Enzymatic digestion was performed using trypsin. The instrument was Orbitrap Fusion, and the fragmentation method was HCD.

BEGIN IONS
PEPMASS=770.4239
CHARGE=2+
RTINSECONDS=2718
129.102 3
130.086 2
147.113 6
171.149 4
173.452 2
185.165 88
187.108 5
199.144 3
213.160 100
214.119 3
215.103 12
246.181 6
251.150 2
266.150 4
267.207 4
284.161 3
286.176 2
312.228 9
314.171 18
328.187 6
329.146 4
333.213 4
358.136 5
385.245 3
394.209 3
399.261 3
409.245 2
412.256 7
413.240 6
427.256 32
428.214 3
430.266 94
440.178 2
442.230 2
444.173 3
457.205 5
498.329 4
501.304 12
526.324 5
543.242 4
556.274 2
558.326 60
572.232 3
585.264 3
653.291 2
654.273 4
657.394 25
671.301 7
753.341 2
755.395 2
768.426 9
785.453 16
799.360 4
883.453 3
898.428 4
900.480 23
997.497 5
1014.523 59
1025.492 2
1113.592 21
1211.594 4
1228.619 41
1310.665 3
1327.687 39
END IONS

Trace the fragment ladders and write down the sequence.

The precursor at m/z 770.4239, charge 2+, has a neutral mass of 1538.833 Da.

y ions in order from the C-terminus, measured from water plus a proton (19.018):
y1 147.113: +128.095 = K
y2 246.181: +99.068 = V
y3 333.213: +87.032 = S
y4 430.266: +97.053 = P
y5 501.304: +71.038 = A
y6 558.326: +57.022 = G
y7 657.394: +99.068 = V
y8 785.453: +128.059 = Q
y9 900.480: +115.027 = D
y10 1014.523: +114.043 = N
y11 1113.592: +99.069 = V
y12 1228.619: +115.027 = D
y13 1327.687: +99.068 = V
From the end of the y ladder to the whole peptide (MH+): 212.15 = a gap that may be L/I + V (this step gives no order)

Reading from the N-terminal end, the b series starts at a proton (1.007):
b2 213.160: +212.153 = a gap that may be L/I + V (this step gives no order)
b3 312.228: +99.068 = V
b4 427.256: +115.028 = D
b5 526.324: +99.068 = V
b7 755.395: +229.071 = a gap that may be D + N (this step gives no order)
b8 883.453: +128.058 = Q

These steps get as far as [gap 212.153]VDVNDQVGAPSVK, leaving the gaps open.

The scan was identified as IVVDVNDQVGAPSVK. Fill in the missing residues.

IV accounts for the 212.153 gap (calc. 212.152).
The whole peptide comes to 1538.830 Da, against 1538.833 measured.

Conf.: 99%
Peaks accounted for: 147.113 y1 | 246.181 y2 | 333.213 y3 | 430.266 y4 | 501.304 y5 | 558.326 y6 | 657.394 y7 | 785.453 y8 | 900.480 y9 | 1014.523 y10 | 1113.592 y11 | 1228.619 y12 | 1327.687 y13 | 213.160 b2 | 312.228 b3 | 427.256 b4 | 526.324 b5 | 755.395 b7 | 883.453 b8 | 129.102 y1-H2O | 130.086 y1-NH3 | 412.256 y4-H2O | 413.240 y4-NH3 | 768.426 y8-NH3 | 442.230 y9-NH3²⁺ | 997.497 y10-NH3 | 1211.594 y12-NH3 | 1310.665 y13-NH3 | 409.245 b4-H2O | 185.165 a2 | 399.261 a4 | 498.329 a5 | 171.149 internal VV-CO | 187.108 internal SV | 199.144 internal VV | 214.119 internal VN | 215.103 internal VD | 266.150 internal PSV-H2O | 284.161 internal PSV | 314.171 internal VVD | 329.146 internal DVN | 358.136 internal NDQ | 428.214 internal VDVN | 444.173 internal DVND | 457.205 internal VNDQ